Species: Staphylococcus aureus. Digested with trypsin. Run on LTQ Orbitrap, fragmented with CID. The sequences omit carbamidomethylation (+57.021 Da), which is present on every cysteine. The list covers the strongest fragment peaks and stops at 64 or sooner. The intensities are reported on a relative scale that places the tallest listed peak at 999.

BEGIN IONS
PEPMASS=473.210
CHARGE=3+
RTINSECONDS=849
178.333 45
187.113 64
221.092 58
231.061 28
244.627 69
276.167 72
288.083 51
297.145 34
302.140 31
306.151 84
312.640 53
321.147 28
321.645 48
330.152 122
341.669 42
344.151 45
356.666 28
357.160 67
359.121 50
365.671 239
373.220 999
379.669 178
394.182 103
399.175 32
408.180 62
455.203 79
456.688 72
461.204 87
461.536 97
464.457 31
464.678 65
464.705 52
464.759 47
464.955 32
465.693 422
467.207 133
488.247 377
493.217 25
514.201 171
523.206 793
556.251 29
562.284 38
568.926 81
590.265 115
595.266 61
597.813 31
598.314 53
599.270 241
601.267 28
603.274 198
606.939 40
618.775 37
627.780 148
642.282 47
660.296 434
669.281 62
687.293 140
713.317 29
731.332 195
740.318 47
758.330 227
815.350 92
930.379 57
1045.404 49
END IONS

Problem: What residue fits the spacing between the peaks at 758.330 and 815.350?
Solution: Taking the difference yields 57.020, in agreement with glycine (G), residue mass 57.021.

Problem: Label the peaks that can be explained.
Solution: 187.113 is y3++; 221.092 is b2+; 231.061 is int. DD; 244.627 is y4++; 276.167 is y2+; 288.083 is int. GDD; 302.140 is y5++; 321.645 is y6-H2O++; 344.151 is b6++; 359.121 is int. AGDD; 373.220 is y3+; 379.669 is b7++; 399.175 is b8-H2O++; 408.180 is b8++; 455.203 is b4+; 456.688 is b9-H2O++; 465.693 is b9++; 467.207 is precursor-H2O+++; 488.247 is y4+; 514.201 is b10-H2O++; 523.206 is b10++; 556.251 is b5+; 590.265 is y11-H2O++; 595.266 is int. PHTMAG; 599.270 is y11++; 603.274 is y5+; 618.775 is y12-H2O++; 627.780 is y12++; 642.282 is y6-H2O+; 660.296 is y6+; 669.281 is b6-H2O+; 687.293 is b6+; 713.317 is y7-H2O+; 731.332 is y7+; 740.318 is b7-H2O+; 758.330 is b7+; 815.350 is b8+; 930.379 is b9+; 1045.404 is b10+

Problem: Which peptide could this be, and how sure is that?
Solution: YGPHTMAGDDPTR [0.99]

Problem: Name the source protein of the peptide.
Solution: Pyruvate dehydrogenase E1 component subunit alpha (pdhA, P60089), residues 270 to 282.